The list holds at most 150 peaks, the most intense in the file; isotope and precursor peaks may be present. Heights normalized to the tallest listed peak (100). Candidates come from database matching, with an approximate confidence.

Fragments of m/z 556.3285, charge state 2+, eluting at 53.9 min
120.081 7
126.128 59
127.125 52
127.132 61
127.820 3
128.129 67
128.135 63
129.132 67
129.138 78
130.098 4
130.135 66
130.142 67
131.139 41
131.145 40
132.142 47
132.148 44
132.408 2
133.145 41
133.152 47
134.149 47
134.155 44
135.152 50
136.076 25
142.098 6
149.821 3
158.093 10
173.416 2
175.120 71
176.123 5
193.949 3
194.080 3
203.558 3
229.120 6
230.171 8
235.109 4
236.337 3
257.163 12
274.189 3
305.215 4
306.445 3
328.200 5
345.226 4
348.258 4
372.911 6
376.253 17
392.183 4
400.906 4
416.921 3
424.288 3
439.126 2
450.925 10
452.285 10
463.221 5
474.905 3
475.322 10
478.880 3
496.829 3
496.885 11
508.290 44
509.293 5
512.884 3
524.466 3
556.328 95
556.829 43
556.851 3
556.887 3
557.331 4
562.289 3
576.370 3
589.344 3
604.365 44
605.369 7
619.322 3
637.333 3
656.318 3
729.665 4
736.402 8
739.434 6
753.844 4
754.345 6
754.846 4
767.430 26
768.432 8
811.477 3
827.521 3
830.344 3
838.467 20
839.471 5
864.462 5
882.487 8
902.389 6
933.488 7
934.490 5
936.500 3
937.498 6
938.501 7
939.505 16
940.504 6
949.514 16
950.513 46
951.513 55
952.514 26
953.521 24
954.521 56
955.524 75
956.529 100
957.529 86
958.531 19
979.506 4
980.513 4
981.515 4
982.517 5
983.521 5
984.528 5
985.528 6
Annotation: y1 at 175.12 | y2 at 274.19 | y3 at 345.23 | y4 at 508.29 | y5 at 637.33 | y6 at 736.40 | b1 at 376.25 | b2 at 475.32 | b3 at 604.37 | b4 at 767.43 | b5 at 838.47 | y1-NH3 at 158.09 | y2-NH3 at 257.16 | y3-NH3 at 328.20 | y5-H2O at 619.32 | a1 at 348.26 | a3 at 576.37 | a4 at 739.43 | precursor++ at 556.33 | int(VEY) at 392.18 | int(VEYA) at 463.22 | imm Y at 136.08 | tag ion at 305.22 | reporter at 126.13 | reporter at 127.13 | reporter at 127.13 | reporter at 128.13 | reporter at 128.14 | reporter at 129.13 | reporter at 129.14 | reporter at 130.14 | reporter at 130.14 | reporter at 131.14 | reporter at 131.15 | reporter at 132.14 | reporter at 132.15 | reporter at 133.15 | reporter at 133.15 | reporter at 134.15 | reporter at 134.16 | reporter at 135.15 | y1 13C at 176.12 | y4 13C at 509.29 | precursor++ 13C at 556.83 | precursor++ 13C2 at 557.33 | b3 13C at 605.37 | b4 13C at 768.43 | b5 13C at 839.47
Hits:
1. [+304.2071]-AVEYAVR | firm
Modifications: a TMTpro tag on the N-terminus
Calculated mass: 1110.6358 Da
Bonds covered: 6 of 6
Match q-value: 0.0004
Protein's organism: Mus musculus
Residues whose order the peaks leave open: none

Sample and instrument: organism=Mus musculus. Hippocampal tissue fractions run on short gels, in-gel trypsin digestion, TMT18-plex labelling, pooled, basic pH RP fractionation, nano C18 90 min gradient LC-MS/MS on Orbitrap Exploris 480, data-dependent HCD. Experimental condition: run type: fraction series; material: hippocampus; fraction: 34. Protein cleavage by trypsin. Recorded with HCD fragmentation (instrument: Orbitrap Exploris 480).